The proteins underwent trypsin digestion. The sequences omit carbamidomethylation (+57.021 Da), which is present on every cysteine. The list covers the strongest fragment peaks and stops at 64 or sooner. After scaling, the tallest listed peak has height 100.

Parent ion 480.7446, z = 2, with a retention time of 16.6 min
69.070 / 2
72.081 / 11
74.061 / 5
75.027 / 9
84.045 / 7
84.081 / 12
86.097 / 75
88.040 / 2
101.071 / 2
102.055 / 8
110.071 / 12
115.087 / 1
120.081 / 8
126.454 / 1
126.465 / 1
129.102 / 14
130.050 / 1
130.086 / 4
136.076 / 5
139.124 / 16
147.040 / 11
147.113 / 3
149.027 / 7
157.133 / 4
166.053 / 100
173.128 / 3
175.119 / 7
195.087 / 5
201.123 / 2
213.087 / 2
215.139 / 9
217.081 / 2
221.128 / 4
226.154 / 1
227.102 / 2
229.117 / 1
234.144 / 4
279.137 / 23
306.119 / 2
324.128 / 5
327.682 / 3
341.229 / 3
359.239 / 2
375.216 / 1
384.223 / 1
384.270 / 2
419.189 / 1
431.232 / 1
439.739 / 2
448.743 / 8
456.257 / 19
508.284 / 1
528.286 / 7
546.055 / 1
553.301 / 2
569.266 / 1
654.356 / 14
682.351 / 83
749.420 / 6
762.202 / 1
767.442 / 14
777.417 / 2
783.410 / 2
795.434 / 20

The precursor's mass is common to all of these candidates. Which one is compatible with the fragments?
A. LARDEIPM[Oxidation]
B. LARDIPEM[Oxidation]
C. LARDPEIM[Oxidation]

Choose C, LARDPEIM[Oxidation]. Counting the matched b and y ions gives 4 for A, 4 for B and 6 for C.

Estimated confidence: high
Peak assignments: 166.053 [y1] | 279.137 [y2] | 341.229 [b3] | 456.257 [b4] | 682.351 [b6] | 795.434 [b7] | 215.139 [y2-CH4SO] | 777.417 [b7-H2O] | 157.133 [a2] | 654.356 [a6] | 767.442 [a7] | 448.743 [prec-CH4SO^2] | 213.087 [DP internal] | 227.102 [PE internal] | 84.045 [imm. E-H2O] | 86.097 [imm. L/I] | 88.040 [imm. D] | 102.055 [imm. E]